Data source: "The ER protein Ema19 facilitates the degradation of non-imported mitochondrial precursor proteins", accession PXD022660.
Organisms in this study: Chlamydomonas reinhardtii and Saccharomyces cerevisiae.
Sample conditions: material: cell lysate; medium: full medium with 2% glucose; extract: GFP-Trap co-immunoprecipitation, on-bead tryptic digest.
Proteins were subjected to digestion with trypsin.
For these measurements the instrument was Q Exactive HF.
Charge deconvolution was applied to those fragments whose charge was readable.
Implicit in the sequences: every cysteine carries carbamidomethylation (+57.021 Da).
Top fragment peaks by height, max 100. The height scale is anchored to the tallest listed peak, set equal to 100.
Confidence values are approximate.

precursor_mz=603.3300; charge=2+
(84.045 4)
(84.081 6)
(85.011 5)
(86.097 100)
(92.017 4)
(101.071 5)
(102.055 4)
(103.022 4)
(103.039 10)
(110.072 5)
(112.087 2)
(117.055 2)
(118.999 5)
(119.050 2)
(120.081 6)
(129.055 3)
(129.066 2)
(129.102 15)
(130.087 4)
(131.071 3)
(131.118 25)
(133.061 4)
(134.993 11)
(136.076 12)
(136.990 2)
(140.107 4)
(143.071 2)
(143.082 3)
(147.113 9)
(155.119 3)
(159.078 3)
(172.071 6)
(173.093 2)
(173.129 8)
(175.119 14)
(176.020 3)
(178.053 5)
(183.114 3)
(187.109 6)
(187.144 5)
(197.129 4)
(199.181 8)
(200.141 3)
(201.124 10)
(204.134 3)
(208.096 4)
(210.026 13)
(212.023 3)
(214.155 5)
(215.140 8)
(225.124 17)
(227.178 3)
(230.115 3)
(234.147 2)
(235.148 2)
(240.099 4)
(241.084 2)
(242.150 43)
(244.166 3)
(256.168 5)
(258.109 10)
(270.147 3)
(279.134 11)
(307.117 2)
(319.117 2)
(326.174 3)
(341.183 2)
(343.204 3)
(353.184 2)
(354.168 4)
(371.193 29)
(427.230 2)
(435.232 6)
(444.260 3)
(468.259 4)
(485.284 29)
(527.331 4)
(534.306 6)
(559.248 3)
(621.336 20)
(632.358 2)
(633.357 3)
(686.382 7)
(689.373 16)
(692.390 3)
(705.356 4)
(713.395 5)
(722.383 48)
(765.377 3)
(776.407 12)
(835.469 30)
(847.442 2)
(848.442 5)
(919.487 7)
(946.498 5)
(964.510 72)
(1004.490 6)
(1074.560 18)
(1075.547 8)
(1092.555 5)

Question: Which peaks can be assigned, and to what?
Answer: 279.134 -> y2 +PY, 435.232 -> y3 +R, 534.306 -> y4 +V, 621.336 -> y5 +S, 722.383 -> y6 +T, 835.469 -> y7 +I, 964.510 -> y8 +E, 242.150 -> b2 +IQ, 371.193 -> b3 +E, 705.356 -> y6-NH3, 946.498 -> y8-H2O, 1074.560 -> y9-H2O, 1075.547 -> y9-NH3, 225.124 -> b2-NH3, 353.184 -> b3-H2O, 354.168 -> b3-NH3, 214.155 -> a2, 187.109 -> SV internal, 187.144 -> IT-CO internal, 197.129 -> IT-H2O internal, 215.140 -> IT internal, 230.115 -> QE-CO internal, 240.099 -> QE-H2O internal, 258.109 -> QE internal, 444.260 -> TSVR internal, 84.045 -> imm. E-H2O, 86.097 -> imm. L/I, 101.071 -> imm. Q, 102.055 -> imm. E, 112.087 -> imm. R-NH3, 136.076 -> imm. Y

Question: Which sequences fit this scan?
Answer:
  IQEITSVRPY (almost certain, 99%)

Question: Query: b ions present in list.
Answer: b2 and b3.

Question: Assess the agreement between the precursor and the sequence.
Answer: Since the calculated m/z is 603.3299, the error works out to +0.2 ppm.

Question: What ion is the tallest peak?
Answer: The ion at m/z 86.097 is imm. L/I, corresponding to the immonium ion of leucine or isoleucine.